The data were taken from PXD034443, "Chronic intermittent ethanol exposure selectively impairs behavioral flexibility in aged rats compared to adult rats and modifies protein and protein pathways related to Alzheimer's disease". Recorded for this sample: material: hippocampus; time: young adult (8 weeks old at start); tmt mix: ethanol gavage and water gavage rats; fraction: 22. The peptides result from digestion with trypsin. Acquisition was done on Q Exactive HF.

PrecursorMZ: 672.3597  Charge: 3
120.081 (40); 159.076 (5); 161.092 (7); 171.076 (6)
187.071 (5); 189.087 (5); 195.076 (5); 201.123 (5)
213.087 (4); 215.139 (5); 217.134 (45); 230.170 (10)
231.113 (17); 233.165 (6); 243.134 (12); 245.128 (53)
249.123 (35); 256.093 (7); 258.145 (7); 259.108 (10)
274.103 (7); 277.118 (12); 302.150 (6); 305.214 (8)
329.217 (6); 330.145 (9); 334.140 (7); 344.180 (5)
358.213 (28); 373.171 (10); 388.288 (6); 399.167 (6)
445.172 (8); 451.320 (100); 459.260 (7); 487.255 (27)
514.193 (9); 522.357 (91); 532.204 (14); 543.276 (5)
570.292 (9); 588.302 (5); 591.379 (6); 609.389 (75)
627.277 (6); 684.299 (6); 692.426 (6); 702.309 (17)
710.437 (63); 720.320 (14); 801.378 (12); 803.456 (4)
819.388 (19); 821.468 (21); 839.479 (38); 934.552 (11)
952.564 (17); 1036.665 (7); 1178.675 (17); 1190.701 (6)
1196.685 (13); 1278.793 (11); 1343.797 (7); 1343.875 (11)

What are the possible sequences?
EFADSLGVPFLETSAK[+304.2071] [99%]

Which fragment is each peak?
451.320 [y_1] | 522.357 [y_2] | 609.389 [y_3] | 710.437 [y_4] | 839.479 [y_5] | 952.564 [y_6] | 1196.685 [y_8] | 277.118 [b_2] | 720.320 [b_7] | 819.388 [b_8] | 591.379 [y_3-H2O] | 692.426 [y_4-H2O] | 821.468 [y_5-H2O] | 934.552 [y_6-H2O] | 1178.675 [y_8-H2O] | 259.108 [b_2-H2O] | 330.145 [b_3-H2O] | 445.172 [b_4-H2O] | 532.204 [b_5-H2O] | 702.309 [b_7-H2O] | 801.378 [b_8-H2O] | 249.123 [a_2] | 159.076 [int(SA)] | 161.092 [int(TS-CO)] | 171.076 [int(TS-H2O)] | 187.071 [int(AD)] | 189.087 [int(TS)] | 201.123 [int(SL)] | 215.139 [int(LE-CO)] | 217.134 [int(PF-CO)] | 243.134 [int(LE)] | 245.128 [int(PF)] | 256.093 [int(ADS-H2O)] | 258.145 [int(SLG)] | 274.103 [int(ADS)] | 334.140 [int(FAD)] | 344.180 [int(LET)] | 358.213 [int(PFL)] | 373.171 [int(DSLG)] | 487.255 [int(PFLE)] | 588.302 [int(PFLET)] | 120.081 [imm(F)] | 305.214 [tag ion]

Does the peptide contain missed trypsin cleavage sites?
No missed cleavages.

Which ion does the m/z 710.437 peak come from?
The ion y_4 accounts for m/z 710.437: the last 4 residues (TSAK), charge 1+.

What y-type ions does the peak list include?
y1, y2, y3, y4, y5, y6 and y8.